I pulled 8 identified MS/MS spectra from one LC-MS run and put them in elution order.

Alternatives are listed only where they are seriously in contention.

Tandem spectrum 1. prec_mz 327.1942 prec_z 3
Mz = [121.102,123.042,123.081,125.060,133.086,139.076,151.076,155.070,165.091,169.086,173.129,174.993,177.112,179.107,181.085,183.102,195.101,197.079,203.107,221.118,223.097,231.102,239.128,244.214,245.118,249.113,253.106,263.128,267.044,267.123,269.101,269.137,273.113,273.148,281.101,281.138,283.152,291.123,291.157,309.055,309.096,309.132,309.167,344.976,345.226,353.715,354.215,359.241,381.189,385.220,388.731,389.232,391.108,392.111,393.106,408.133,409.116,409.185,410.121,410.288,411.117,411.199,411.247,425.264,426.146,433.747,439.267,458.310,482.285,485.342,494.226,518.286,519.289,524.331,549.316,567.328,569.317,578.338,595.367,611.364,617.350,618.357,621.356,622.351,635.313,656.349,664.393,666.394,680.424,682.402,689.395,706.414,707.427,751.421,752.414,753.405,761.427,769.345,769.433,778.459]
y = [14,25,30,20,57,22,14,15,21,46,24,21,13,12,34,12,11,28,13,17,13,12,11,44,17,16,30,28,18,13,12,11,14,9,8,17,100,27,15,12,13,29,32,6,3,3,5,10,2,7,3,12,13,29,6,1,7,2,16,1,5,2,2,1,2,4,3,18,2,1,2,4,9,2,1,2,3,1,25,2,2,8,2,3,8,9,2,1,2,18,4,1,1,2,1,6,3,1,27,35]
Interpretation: LPSSHVARL (prob. 90%)
Labelled peaks:
- y_3, 359.241
- y_7^2, 385.220
- y_8^2, 433.747
- y_4, 458.310
- y_5-NH3, 578.338
- y_5, 595.367
- y_6-H2O, 664.393
- y_6, 682.402
- y_7-H2O, 751.421
- y_7, 769.433

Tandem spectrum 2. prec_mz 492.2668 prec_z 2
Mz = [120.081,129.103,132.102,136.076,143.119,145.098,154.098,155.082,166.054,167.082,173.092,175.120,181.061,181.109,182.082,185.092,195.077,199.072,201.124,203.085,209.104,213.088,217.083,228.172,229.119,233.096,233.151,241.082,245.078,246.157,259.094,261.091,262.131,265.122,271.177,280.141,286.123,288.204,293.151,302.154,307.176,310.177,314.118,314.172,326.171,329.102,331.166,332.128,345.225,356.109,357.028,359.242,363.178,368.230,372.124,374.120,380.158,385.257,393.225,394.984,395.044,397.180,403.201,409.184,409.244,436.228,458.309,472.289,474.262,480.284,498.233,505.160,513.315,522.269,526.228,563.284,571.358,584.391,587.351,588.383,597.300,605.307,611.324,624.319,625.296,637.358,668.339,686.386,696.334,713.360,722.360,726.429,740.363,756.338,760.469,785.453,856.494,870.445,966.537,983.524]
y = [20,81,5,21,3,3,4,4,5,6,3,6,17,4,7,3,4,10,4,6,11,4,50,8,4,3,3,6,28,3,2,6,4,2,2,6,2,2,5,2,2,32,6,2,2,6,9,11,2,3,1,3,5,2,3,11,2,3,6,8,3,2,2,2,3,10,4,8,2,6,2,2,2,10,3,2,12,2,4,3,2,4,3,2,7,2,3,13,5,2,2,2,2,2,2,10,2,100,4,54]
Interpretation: (pyro)-QEREVARL (prob. 90%)
Labelled peaks:
- y_1, 132.102
- a_2, 213.088
- b_2, 241.082
- y_2-NH3, 271.177
- y_2, 288.204
- y_3, 359.242
- b_3-NH3, 380.158
- b_3, 397.180
- y_4, 458.309
- a_4, 498.233
- b_4, 526.228
- y_5, 587.351
- a_5, 597.300
- b_5, 625.296
- a_6, 668.339
- b_6, 696.334
- y_6-NH3, 726.429
- precursor, 983.524

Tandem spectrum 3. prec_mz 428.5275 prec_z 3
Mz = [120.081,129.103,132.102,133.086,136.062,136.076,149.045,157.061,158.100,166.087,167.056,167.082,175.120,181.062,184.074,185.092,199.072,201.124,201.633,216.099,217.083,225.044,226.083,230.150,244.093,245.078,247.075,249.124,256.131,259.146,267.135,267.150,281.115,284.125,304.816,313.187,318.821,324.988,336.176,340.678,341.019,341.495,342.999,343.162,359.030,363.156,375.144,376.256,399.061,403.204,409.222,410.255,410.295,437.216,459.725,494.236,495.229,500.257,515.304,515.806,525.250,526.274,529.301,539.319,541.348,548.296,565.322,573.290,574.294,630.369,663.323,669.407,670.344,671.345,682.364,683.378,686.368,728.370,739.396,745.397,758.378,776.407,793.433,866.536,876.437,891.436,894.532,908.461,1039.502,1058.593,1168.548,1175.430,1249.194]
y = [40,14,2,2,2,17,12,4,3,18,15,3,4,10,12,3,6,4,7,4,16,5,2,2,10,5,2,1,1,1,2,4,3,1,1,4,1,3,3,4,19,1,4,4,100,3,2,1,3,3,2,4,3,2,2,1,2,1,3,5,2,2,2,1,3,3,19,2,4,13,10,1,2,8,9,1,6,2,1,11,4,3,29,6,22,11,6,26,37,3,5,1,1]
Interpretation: DEMDLDRRAY (prob. 99%)
Labelled peaks:
- Imm-Y, 136.076
- a_2, 217.083
- b_2, 245.078
- y_5^2, 340.678
- y_3, 409.222
- y_4-NH3, 548.296
- y_4, 565.322
- y_5-NH3, 663.323
- y_6-NH3, 776.407
- y_6, 793.433
- y_7-NH3, 891.436
- y_7, 908.461
- y_8, 1039.502
- y_9, 1168.548

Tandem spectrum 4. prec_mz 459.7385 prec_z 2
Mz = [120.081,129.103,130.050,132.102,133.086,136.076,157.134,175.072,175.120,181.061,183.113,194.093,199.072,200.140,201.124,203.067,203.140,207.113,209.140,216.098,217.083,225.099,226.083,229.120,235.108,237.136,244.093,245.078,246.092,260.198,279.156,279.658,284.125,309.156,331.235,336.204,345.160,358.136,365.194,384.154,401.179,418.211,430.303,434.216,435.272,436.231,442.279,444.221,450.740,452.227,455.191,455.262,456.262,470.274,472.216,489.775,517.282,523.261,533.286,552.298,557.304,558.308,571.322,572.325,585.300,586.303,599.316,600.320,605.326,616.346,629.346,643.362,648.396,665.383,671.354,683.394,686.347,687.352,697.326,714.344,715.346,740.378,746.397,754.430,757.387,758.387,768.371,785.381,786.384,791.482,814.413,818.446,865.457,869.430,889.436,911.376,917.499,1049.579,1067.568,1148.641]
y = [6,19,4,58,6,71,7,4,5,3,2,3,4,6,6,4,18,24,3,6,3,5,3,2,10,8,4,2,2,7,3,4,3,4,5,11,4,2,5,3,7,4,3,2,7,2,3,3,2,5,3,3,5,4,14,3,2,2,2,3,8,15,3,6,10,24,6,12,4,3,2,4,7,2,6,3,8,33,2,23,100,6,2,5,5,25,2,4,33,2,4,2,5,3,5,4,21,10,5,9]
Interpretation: NENMVAKL (prob. 90%)
Labelled peaks:
- y_1, 132.102
- a_2, 216.098
- b_2-H2O, 226.083
- b_2, 244.093
- y_2, 260.198
- y_3, 331.235
- b_3, 358.136
- y_4, 430.303
- precursor-H2O^2, 450.740

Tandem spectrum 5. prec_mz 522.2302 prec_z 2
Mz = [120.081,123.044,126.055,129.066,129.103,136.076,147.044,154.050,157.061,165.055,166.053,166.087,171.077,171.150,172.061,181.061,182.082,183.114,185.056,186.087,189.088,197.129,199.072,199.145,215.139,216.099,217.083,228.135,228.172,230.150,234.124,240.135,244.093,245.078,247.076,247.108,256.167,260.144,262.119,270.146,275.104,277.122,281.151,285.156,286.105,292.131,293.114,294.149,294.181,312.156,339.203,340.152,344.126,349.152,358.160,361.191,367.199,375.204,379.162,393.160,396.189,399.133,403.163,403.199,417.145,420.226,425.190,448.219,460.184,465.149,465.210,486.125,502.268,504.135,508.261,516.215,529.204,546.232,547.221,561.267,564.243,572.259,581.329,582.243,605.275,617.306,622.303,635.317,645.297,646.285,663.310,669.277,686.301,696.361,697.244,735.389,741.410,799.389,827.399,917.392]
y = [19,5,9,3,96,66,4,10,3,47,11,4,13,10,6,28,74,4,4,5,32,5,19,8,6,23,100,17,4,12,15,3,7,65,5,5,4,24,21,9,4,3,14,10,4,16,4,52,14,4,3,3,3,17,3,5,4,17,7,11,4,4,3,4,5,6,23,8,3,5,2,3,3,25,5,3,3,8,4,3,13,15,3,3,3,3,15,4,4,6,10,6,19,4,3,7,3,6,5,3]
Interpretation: DEINFMKM(ox) (prob. 99%)
Labelled peaks:
- Imm-F, 120.081
- y_1, 166.053
- a_2, 217.083
- y_2-CH4SO, 230.150
- b_2, 245.078
- y_2-NH3, 277.122
- y_2, 294.149
- b_3-H2O, 340.152
- b_3, 358.160
- y_3-CH4SO, 361.191
- internal-INF, 375.204
- internal-NFM, 393.160
- y_3, 425.190
- y_4-CH4SO, 508.261
- y_4, 572.259
- y_5-CH4SO, 622.303
- y_5-NH3, 669.277
- y_5, 686.301
- y_6-CH4SO, 735.389
- y_6, 799.389

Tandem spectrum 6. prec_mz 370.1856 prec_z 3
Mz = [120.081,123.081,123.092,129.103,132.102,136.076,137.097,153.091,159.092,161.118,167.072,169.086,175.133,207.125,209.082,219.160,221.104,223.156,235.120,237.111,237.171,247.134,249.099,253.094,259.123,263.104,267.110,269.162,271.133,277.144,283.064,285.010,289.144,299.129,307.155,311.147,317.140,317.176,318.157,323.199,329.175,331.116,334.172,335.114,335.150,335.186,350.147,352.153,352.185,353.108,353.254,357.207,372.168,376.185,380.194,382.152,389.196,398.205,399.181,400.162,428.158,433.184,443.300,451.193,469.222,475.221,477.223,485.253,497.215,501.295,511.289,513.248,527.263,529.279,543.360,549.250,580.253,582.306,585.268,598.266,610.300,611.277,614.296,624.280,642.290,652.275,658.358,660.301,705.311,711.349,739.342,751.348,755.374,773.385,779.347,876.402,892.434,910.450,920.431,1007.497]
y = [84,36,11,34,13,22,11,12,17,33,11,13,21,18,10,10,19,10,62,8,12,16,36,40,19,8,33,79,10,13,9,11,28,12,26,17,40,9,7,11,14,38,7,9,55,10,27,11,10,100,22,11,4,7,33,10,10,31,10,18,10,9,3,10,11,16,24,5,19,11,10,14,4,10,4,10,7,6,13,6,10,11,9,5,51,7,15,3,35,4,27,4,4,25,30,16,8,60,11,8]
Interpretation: TPHDFIEHI (prob. 99%)
Labelled peaks:
- Imm-F, 120.081
- y_1, 132.102
- y_2, 269.162
- b_3-H2O, 318.157
- internal-PHD, 350.147
- y_3-H2O, 380.194
- y_3, 398.205
- internal-HDF, 400.162
- b_4-H2O, 433.184
- b_4, 451.193
- internal-PHDF, 497.215
- y_4, 511.289
- internal-HDFI, 513.248
- internal-FIEH, 527.263
- b_5-H2O, 580.253
- b_5, 598.266
- internal-PHDFI, 610.300
- y_5, 658.358
- b_6, 711.349
- internal-PHDFIE, 739.342
- y_6-H2O, 755.374
- y_6, 773.385
- y_7-H2O, 892.434
- y_7, 910.450
- y_8, 1007.497

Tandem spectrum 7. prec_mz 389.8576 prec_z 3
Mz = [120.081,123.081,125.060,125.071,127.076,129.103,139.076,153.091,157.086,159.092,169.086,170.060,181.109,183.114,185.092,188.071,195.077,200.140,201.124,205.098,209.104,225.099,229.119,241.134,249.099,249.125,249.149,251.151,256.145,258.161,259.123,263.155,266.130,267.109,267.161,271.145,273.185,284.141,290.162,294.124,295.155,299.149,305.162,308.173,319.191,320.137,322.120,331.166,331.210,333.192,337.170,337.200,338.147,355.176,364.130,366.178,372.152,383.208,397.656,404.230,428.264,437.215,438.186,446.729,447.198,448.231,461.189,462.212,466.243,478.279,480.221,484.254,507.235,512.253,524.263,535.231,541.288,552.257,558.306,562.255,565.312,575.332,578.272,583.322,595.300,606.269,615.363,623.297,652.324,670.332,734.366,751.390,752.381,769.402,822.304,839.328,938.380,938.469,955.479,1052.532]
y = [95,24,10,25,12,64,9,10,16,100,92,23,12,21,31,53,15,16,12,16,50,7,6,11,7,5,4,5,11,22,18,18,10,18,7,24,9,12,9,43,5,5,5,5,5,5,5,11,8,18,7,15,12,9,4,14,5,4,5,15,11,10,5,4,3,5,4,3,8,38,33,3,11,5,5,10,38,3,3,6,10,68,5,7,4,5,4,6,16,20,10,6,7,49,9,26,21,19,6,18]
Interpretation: DPWVEHAKW (prob. 99%)
Labelled peaks:
- Imm-W, 159.092
- a_2, 185.092
- b_2-H2O, 195.077
- y_1, 205.098
- y_4^2, 271.145
- internal-EHA-H2O, 320.137
- y_2, 333.192
- internal-HAK, 337.200
- internal-EHA, 338.147
- internal-VEH, 366.178
- internal-PWV, 383.208
- y_3, 404.230
- internal-VEHA, 437.215
- internal-EHAK, 466.243
- b_4-H2O, 480.221
- internal-PWVE, 512.253
- y_4-NH3, 524.263
- y_4, 541.288
- internal-WVEH, 552.257
- y_5-H2O, 652.324
- y_5, 670.332
- y_6-H2O, 751.390
- y_6, 769.402
- y_7, 955.479
- y_8, 1052.532

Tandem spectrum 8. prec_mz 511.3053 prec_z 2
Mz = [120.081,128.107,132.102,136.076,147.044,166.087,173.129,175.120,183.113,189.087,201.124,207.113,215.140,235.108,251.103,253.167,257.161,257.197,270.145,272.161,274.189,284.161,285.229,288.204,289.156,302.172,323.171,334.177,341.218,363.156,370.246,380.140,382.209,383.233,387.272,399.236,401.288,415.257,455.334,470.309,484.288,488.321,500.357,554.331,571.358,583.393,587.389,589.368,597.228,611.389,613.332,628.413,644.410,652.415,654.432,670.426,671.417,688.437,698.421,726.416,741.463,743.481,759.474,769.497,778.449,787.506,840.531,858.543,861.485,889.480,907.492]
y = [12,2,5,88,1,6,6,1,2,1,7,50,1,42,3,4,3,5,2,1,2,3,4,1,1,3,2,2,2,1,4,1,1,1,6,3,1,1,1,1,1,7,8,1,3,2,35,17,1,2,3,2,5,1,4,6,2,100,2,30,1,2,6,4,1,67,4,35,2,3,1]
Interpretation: YAVTSILRV (prob. 99%)
Labelled peaks:
- Imm-Y, 136.076
- internal-VT-CO, 173.129
- internal-VT-H2O, 183.113
- internal-TS, 189.087
- internal-VT, 201.124
- a_2, 207.113
- b_2, 235.108
- y_2-NH3, 257.161
- internal-AVT, 272.161
- y_2, 274.189
- internal-TSI-H2O, 284.161
- internal-TSI, 302.172
- b_3, 334.177
- y_3-NH3, 370.246
- y_3, 387.272
- internal-TSIL, 415.257
- internal-SILR, 470.309
- y_4, 500.357
- y_5, 587.389
- y_6-H2O, 670.426
- y_6-NH3, 671.417
- y_6, 688.437
- y_7-H2O, 769.497
- y_7, 787.506
- y_8-H2O, 840.531
- y_8, 858.543

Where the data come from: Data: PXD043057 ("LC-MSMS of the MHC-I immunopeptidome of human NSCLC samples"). The origin of the sample is Homo sapiens. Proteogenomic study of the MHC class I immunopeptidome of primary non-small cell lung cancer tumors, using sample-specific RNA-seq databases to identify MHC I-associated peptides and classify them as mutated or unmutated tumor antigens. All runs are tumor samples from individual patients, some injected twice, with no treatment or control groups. Sample conditions: material: lung tumor tissue; clinical group: non-small cell lung carcinoma; extract: MHC class I immunoprecipitation (W6/32), eluted peptides. Which protease was used? None; the peptides were measured undigested. Spectrometer: orbitrap.